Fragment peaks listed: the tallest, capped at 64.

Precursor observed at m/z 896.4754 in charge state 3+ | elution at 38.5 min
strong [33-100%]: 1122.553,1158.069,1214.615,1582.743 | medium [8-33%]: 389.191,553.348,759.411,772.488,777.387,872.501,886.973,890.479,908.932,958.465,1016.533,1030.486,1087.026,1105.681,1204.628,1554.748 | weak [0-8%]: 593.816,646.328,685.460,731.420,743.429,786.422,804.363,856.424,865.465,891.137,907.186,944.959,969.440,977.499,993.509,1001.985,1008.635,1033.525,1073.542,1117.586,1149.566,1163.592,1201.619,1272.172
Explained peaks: b(22)++ (1158.07), b(21)++ (1122.55), b(23)++ (1214.62), b(14) (1582.74), b(16)++ (908.93), y(11) (1105.68), b(17)++ (958.47), a(14) (1554.75), b(7) (872.50), b(20)++ (1087.03), y(8) (772.49), b(19)++ (1030.49), b(11) (1204.63), b(6) (759.41), y(11)++ (553.35), b(9) (1016.53), precursor-H2O+++ (890.48), y(15)-NH3++ (777.39), b(5) (646.33), b(11)-H2O++ (593.82), b(10) (1117.59), a(6) (731.42), b(22)-NH3++ (1149.57), b(18)++ (1001.99), y(17)-NH3++ (856.42), y(10) (1008.64), y(7) (685.46)
Best candidate: RVEFNIISGTSMSC(+57.02)PHVSGLAALLK
Assignment confidence: 0.99
Modifications: carbamidomethylation on C14
Theoretical neutral mass: 2686.3935 Da
Share of listed intensity explained: 87%
Backbone bonds with an ion: 16 of 24
Order not shown by the fragments: R1-N5, S8-G9, M12-C14, L24-K25

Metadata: Species of origin: Arabidopsis thaliana. The sample: material: rosette leaf, StrepTactin affinity eluate. The digest was prepared with trypsin. The experiment used Q Exactive as its mass spectrometer.